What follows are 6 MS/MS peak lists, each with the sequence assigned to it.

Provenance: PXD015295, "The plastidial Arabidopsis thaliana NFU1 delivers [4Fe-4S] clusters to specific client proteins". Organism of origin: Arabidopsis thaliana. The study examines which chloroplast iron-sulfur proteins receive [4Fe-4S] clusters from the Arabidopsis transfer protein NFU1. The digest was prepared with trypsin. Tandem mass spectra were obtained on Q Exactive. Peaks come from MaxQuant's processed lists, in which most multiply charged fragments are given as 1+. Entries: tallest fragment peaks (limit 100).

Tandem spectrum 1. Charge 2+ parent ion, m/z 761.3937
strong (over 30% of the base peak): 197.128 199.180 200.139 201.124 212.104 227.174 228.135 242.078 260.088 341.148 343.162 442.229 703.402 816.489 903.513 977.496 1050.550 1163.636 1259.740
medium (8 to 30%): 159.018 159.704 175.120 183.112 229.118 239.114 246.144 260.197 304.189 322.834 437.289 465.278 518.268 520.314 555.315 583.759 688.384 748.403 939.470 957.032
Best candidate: DGSVLM[Oxidation]SISLDQLK (confidence 0.99)
Ions assigned: 903.513 y8 | 1050.550 y9 | 703.402 y6 | 341.148 b4-H2O | 242.078 b3-H2O | 1163.636 y10 | 260.088 b3 | 816.489 y7 | 260.197 y2

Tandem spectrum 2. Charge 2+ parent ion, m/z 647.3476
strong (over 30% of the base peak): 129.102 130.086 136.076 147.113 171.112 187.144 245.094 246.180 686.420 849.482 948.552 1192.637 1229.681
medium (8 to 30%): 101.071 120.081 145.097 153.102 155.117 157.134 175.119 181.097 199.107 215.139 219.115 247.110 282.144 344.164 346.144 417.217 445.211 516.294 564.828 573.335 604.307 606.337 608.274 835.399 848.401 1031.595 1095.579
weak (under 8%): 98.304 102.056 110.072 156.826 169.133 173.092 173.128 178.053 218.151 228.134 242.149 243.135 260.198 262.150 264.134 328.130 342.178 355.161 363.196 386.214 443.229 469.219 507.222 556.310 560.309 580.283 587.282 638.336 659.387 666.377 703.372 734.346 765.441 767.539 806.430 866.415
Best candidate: TPM[Oxidation]VYLNNVVK (confidence 0.99)
Ions assigned: 849.482 y7 | 1192.637 y10 | 948.552 y8 | 129.102 y1-H2O | 147.113 y1 | 171.112 a2 | 246.180 y2 | 136.076 immonium Y | 245.094 int. PM[Oxidation] | 130.086 y1-NH3 | 686.420 y6 | 219.115 int. M[Oxidation]V-CO | 199.107 b2 | 1095.579 y9 | 445.211 b4 | 247.110 int. M[Oxidation]V | 181.097 b2-H2O | 608.274 b5 | 835.399 b7 | 417.217 a4 | 573.335 y5 | 344.164 int. PM[Oxidation]V | 282.144 b3-CH4SO | 346.144 b3 | 638.336 p-H2O²⁺ | 556.310 y5-NH3 | 342.178 int. LNN | 228.134 int. LN | 580.283 a5 | 328.130 b3-H2O

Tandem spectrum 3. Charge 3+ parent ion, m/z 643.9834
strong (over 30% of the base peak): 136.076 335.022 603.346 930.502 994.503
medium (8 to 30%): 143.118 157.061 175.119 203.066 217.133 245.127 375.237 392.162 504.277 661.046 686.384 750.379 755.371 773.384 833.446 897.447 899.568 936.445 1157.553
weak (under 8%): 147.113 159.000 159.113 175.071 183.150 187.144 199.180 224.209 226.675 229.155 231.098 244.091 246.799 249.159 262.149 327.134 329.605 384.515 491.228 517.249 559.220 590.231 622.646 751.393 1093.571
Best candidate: SDQSNKIYPFM[Oxidation]VELSR (confidence 0.99)
Ions assigned: 136.076 immonium Y | 994.503 y8 | 603.346 y5 | 930.502 y8-CH4SO | 936.445 b8 | 686.384 y6-CH4SO | 773.384 b7 | 750.379 y6 | 897.447 y7 | 504.277 y4 | 1157.553 y9 | 392.162 int. PFM[Oxidation] | 375.237 y3 | 203.066 b2 | 833.446 y7-CH4SO | 245.127 y2-NH3 | 755.371 b7-H2O | 175.119 y1 | 1093.571 y9-CH4SO | 244.091 int. DQ | 262.149 y2 | 175.071 a2 | 622.646 p-CH4SO³⁺ | 517.249 b9²⁺

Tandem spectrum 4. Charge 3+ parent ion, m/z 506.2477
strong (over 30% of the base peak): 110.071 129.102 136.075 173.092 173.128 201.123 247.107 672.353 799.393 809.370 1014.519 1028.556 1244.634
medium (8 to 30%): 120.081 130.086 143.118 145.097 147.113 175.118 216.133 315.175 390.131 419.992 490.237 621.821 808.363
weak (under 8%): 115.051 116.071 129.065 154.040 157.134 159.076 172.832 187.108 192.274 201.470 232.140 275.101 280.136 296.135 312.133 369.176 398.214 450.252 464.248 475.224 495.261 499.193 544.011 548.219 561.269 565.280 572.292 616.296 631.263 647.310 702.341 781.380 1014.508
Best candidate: [Gln->pyro-Glu]-QYDISKPHDTTTK (confidence 0.99)
Ions assigned: 799.393 y7 | 129.102 y1-H2O | 136.075 immonium Y | 247.107 a2 | 1014.519 y9 | 110.071 immonium H | 147.113 y1 | 621.821 y11²⁺ | 130.086 y1-NH3 | 390.131 b3 | 116.071 y2-NH3²⁺ | 702.341 y6 | 464.248 y8²⁺ | 781.380 y7-H2O | 275.101 b2 | 565.280 y5 | 450.252 y4

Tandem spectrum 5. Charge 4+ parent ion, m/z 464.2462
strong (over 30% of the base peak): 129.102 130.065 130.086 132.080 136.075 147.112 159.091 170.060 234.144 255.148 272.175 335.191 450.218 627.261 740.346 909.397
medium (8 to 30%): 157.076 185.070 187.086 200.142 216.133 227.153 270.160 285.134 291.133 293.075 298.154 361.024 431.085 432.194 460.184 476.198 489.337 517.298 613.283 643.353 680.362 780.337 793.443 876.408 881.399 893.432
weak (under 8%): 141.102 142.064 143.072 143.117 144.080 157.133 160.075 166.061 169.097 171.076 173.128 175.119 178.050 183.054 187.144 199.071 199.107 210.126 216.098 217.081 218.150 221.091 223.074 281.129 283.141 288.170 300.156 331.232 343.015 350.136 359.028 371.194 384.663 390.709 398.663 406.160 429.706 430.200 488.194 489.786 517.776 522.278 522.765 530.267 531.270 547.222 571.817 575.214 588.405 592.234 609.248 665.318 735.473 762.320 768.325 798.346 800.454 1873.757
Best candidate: KEKYETNPALYGELAK (confidence 0.90)
Ions assigned: 129.102 y1-H2O | 147.112 y1 | 136.075 immonium Y | 130.086 y1-NH3 | 876.408 b7-NH3 | 680.362 y6 | 517.298 y5 | 893.432 b7 | 793.443 y7 | 218.150 y2 | 531.270 b9²⁺ | 331.232 y3

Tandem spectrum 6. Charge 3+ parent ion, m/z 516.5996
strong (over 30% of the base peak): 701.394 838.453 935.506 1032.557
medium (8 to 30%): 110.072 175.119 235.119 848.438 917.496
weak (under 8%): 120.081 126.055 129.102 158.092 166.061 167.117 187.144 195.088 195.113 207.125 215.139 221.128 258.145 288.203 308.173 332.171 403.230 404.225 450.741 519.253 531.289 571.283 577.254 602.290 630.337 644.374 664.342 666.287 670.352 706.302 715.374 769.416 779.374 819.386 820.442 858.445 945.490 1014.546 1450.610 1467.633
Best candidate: KNNVDVVIM[Oxidation]DTAGR (confidence 0.90)
Ions assigned: 175.119 y1 | 670.352 b6 | 666.287 y6 | 519.253 y5 | 404.225 y4 | 769.416 b7 | 602.290 y6-CH4SO | 715.374 y7-CH4SO | 571.283 b5 | 779.374 y7 | 158.092 y1-NH3